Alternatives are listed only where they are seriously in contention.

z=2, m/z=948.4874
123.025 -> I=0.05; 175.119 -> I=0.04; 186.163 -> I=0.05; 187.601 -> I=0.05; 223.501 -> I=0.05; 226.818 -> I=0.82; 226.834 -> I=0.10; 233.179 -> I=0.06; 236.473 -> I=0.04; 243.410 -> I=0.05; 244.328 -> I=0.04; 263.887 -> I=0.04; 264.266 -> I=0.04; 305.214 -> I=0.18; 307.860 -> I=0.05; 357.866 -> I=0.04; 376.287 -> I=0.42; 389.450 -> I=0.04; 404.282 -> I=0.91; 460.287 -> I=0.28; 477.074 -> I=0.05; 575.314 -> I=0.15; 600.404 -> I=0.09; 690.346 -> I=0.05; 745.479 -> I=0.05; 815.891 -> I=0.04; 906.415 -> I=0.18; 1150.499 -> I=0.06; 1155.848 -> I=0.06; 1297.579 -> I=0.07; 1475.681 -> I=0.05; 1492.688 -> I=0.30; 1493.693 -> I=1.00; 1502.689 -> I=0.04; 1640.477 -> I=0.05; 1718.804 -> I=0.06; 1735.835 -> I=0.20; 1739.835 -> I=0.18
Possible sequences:
1. (tmtpro)-VPVFAGDSEDDITAR: 99%
Elemental formula: C76[13C]7H131N19[15N]2O29; Calculated monoisotopic mass: 1894.9597 Da; Share of listed intensity explained: 43%; Backbone bonds with an ion: 7 of 14; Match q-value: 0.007; Residues whose order the peaks leave open: P2-V3, F4-D7, S8-E9, I12-A14
Labelled peaks: 175.119 y1; 305.214 whole tag; 376.287 a1; 404.282 b1; 460.287 y4; 575.314 y5; 600.404 b3; 690.346 y6; 906.415 y8; 1492.688 y14

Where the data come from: Protease used: trypsin. Instrument | Orbitrap Fusion Lumos.